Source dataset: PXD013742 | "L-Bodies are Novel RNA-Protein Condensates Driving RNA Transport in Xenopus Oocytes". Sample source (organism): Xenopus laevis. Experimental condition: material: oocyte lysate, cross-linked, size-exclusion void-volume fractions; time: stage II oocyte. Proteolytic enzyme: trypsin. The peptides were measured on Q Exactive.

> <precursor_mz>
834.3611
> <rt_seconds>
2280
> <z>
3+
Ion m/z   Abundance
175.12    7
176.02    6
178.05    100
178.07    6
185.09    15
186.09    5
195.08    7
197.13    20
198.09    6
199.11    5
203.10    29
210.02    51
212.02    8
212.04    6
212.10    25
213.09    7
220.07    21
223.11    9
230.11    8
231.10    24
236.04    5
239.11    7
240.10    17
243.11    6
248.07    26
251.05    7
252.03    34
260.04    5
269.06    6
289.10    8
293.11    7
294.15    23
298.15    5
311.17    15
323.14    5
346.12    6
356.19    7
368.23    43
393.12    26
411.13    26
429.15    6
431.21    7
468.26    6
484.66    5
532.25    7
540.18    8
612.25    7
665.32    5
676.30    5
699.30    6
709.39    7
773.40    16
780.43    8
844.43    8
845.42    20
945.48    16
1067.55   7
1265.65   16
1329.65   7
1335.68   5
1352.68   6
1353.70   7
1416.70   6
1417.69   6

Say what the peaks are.
294.15 [y2], 431.21 [y3], 532.25 [y4], 773.40 [y6], 844.43 [y7], 945.48 [y8], 1329.65 [y11], 665.32 [y11(2+)], 1416.70 [y12], 248.07 [b2], 411.13 [b3], 540.18 [b4], 468.26 [y4-CH4SO], 780.43 [y7-CH4SO], 1265.65 [y11-CH4SO], 393.12 [b3-H2O], 220.07 [a2], 346.12 [int GC(+57.02)Q], 1417.69 [y12 isotope]

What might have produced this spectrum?
  C(+57.02)SYEGC(+57.02)QTVSPTWTALQTHM(+15.99)K, 90%

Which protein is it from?
C2H2-type domain-containing protein (XELAEV_18043180mg, A0A974BWK4), residues 165 to 185 (other genes whose proteins hold it: 2).

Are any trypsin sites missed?
No site was missed.

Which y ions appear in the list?
y2, y3, y4, y6, y7, y8, y11 and y12.

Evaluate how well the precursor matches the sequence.
Theory gives m/z 834.3680; the error is then -8.2 ppm.